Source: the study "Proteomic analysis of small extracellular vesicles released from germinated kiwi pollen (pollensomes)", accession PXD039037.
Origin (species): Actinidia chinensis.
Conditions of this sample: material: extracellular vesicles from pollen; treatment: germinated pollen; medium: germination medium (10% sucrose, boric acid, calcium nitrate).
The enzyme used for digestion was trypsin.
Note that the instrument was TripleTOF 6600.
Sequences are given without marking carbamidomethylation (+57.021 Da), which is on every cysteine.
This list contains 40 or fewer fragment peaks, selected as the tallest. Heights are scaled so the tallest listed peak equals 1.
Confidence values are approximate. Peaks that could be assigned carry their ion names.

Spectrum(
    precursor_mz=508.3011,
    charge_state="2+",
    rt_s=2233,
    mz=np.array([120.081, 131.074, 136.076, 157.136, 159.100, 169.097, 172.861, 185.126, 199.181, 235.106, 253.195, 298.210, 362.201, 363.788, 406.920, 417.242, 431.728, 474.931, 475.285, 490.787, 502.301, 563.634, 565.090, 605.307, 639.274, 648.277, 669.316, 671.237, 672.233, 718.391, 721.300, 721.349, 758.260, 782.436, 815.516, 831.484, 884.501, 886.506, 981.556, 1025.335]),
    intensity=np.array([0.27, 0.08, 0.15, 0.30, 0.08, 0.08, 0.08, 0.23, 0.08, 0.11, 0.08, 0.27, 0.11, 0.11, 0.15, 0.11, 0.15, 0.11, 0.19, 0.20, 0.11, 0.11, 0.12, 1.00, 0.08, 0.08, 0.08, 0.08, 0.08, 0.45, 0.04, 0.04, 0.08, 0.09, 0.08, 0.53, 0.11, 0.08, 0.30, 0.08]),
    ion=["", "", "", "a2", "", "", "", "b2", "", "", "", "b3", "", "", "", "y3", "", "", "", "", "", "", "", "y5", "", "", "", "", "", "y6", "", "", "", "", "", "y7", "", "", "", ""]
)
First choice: ALILGMEIR
Confidence: 0.98
Calculated monoisotopic mass: 1014.5896 Da
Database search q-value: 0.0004
Taxon: Actinidia chinensis
Precursor neutral mass: 1014.588 Da
Residues whose order the peaks leave open: A1-L2, G5-M6, E7-R9